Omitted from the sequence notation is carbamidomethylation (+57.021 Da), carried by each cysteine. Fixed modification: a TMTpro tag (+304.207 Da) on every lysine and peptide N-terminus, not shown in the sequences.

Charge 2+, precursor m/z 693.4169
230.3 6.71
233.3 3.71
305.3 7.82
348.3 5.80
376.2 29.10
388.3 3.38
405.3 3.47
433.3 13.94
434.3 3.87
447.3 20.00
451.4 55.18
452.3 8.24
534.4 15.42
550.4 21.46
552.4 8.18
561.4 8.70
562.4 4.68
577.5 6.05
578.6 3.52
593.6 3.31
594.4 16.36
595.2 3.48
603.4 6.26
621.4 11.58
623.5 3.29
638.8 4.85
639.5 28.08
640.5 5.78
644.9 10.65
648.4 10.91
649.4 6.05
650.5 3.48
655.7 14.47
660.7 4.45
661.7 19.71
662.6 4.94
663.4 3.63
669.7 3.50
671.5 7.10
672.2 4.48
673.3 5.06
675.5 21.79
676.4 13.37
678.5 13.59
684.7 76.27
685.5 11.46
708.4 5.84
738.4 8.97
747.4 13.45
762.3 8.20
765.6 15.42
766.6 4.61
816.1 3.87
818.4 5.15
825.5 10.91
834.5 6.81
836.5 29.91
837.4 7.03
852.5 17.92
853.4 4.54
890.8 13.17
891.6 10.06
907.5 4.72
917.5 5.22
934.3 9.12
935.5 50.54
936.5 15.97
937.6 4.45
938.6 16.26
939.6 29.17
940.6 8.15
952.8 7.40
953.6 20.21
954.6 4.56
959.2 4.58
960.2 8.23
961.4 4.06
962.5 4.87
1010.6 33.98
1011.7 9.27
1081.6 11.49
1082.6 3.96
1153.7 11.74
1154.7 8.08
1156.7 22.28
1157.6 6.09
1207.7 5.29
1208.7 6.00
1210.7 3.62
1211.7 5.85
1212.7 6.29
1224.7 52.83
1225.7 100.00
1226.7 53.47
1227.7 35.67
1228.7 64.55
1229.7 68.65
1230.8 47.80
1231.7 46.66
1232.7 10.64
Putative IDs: {"AASSSQVK": "99%"}
Mods: only the fixed ones
Chemical formula: C47[13C]14H106N12[15N]4O19
Matched intensity: 35%
From protein: Craniofacial development protein 1 (Cfdp1, Q75UQ2)
Residues: 123-130
Organism: Rattus norvegicus
Identified fragments:
ion	m/z
y(1)	451.4
y(2)	550.4
y(3)	678.5
y(4)	765.6
y(5)	852.5
y(6)	939.6
y(7)	1010.6
b(1)	376.2
b(2)	447.3
b(3)	534.4
b(4)	621.4
b(5)	708.4
b(6)	836.5
b(7)	935.5
y(1)-H2O	433.3
y(5)-H2O	834.5
b(4)-H2O	603.4
b(6)-H2O	818.4
b(7)-H2O	917.5
a(1)	348.3
a(7)	907.5
precursor-H2O++	684.7
y(1) isotope	452.3
y(4) isotope	766.6
b(6) isotope	837.4
y(5) isotope	853.4
b(7) isotope	936.5
y(6) isotope	940.6
y(7) isotope	1011.7

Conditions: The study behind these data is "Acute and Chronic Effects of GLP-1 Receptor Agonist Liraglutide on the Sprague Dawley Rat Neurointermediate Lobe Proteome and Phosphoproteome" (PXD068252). Sample organism: Rattus norvegicus. Trypsin digestion, TMTpro 16-plex labelling, high pH reversed-phase fractionation (20 fractions), optional TiO2/FeNTA phosphopeptide enrichment, nano-LC-MS/MS on Orbitrap Fusion Lumos. The sample: material: neurointermediate lobe of pituitary; strain: Sprague Dawley; fraction: 12. Cleavage enzyme: trypsin. Fragmentation was carried out by CID, with Orbitrap Fusion Lumos as the instrument. The fragment scans are low resolution (about ±0.5 m/z).